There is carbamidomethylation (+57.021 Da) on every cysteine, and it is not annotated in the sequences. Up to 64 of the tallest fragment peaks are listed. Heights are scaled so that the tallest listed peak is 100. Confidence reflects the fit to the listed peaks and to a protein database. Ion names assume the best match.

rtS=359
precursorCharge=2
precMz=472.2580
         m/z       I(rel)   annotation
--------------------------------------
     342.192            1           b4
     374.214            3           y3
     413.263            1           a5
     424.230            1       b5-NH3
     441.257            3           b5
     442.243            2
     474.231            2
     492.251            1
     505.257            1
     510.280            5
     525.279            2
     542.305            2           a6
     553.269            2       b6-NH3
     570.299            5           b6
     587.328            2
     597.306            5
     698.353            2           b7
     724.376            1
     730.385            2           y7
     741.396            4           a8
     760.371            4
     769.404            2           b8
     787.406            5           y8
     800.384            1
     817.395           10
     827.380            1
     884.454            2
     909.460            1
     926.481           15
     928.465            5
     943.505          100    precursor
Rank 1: RGGAVEQAR
Estimated confidence: likely, 80%
Also possible: RGGVAEQAR (unlikely, 10%)
Different peptides fit this precursor.
Observed mass: 942.501 Da

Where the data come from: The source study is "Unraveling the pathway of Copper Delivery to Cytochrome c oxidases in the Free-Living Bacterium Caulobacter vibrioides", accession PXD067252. Sampled organism(s): Caulobacter vibrioides NA1000. The sample: strain: NA1000; material: whole cells. For digestion, trypsin was used. Which instrument? timsTOF Pro.